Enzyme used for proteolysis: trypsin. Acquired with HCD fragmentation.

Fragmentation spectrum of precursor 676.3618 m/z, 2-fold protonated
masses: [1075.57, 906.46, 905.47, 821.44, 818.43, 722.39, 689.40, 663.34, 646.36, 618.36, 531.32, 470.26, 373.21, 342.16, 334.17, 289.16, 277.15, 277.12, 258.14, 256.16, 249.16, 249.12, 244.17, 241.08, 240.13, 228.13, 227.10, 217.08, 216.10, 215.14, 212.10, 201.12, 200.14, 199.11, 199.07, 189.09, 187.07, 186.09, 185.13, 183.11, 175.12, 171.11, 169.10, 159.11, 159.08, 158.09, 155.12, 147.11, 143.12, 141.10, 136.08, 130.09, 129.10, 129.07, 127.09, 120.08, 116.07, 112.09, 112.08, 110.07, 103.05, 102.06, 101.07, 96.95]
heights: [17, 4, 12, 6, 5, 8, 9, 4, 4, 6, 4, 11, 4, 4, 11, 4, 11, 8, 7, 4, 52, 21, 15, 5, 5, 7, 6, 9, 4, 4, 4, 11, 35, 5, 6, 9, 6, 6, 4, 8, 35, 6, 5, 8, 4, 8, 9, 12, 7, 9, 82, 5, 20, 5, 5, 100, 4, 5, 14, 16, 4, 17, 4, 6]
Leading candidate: YIGLSEASAATIR - 0.99
Modifications: none
Precursor error: -3.9 ppm
Intensity explained: 38%
Cleavages seen: 8 of 12
Residues whose order the peaks leave open: Y1-I2, A9-I12
Labelled peaks: 136.08 = Y immonium, 249.16 = a2, 175.12 = y1, 102.06 = E immonium, 1075.57 = y11, 905.47 = y9, 277.15 = b2, 334.17 = b3, 689.40 = y7, 158.09 = y1-NH3, 258.14 = int. GLS, 618.36 = y6, 818.43 = y8, 240.13 = int. GLS-H2O, 112.09 = R-NH3 immonium, 531.32 = y5, 663.34 = b6